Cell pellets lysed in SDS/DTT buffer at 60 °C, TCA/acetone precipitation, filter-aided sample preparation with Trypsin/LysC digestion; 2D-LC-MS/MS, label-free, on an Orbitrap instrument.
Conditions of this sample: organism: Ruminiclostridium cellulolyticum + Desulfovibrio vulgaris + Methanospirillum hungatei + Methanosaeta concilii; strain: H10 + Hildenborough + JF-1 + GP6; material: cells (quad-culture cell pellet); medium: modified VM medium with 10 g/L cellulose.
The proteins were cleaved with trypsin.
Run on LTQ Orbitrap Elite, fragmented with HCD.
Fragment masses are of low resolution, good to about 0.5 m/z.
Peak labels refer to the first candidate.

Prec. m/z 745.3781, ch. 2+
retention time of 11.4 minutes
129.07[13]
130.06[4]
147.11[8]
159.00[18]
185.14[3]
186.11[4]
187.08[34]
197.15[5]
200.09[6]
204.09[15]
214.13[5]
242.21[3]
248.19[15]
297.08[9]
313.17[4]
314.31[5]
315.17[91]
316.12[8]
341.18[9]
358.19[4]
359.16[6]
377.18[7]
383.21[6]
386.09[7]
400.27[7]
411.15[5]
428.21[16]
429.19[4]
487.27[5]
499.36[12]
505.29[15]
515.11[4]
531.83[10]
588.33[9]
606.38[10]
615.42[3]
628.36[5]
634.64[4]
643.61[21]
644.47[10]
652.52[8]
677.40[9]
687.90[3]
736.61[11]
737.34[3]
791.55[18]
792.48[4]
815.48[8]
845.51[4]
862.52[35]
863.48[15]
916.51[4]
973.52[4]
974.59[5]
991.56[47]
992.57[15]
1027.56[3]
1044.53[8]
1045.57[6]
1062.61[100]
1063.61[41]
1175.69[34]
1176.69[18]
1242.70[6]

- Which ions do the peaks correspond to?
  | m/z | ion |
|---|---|
| 129.07 | y(1)-H2O |
| 147.11 | y(1) |
| 159.00 | a(2) |
| 187.08 | b(2) |
| 248.19 | y(2) |
| 297.08 | b(3)-H2O |
| 315.17 | b(3) |
| 359.16 | y(3)-H2O |
| 377.18 | y(3) |
| 400.27 | a(4) |
| 411.15 | b(4)-NH3 |
| 428.21 | b(4) |
| 429.19 | b(4) M+1 |
| 499.36 | b(5) |
| 505.29 | y(4) |
| 531.83 | y(10)²⁺ |
| 588.33 | y(5)-H2O or y(11)²⁺ |
| 606.38 | y(5) |
| 628.36 | b(6) |
| 643.61 | y(12)-H2O²⁺ |
| 652.52 | y(12)²⁺ |
| 677.40 | y(6) |
| 687.90 | y(13)²⁺ |
| 736.61 | p-H2O²⁺ |
| 791.55 | y(7) |
| 792.48 | y(7) M+1 |
| 845.51 | y(8)-NH3 |
| 862.52 | y(8) |
| 863.48 | y(8) M+1 |
| 973.52 | y(9)-H2O |
| 974.59 | y(9)-NH3 |
| 991.56 | y(9) |
| 992.57 | y(9) M+1 |
| 1044.53 | y(10)-H2O |
| 1062.61 | y(10) |
| 1063.61 | y(10) M+1 |
| 1175.69 | y(11) |
| 1176.69 | y(11) M+1 |
| 1242.70 | b(12) |

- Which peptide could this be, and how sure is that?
  DAQIAEANATKETK [secure]

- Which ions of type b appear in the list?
  b2, b3, b4, b5, b6 and b12.

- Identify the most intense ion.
  The identity of the m/z 1062.61 peak is y(10): the last 10 residues (AEANATKETK), charge 1+.

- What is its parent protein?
  Band 7 protein (Ccel_1382, B8I1D8, Ruminiclostridium cellulolyticum), residues 202 to 215.

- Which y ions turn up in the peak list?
  y1, y2, y3, y4, y5, y6, y7, y8, y9, y10, y11, y12 and y13.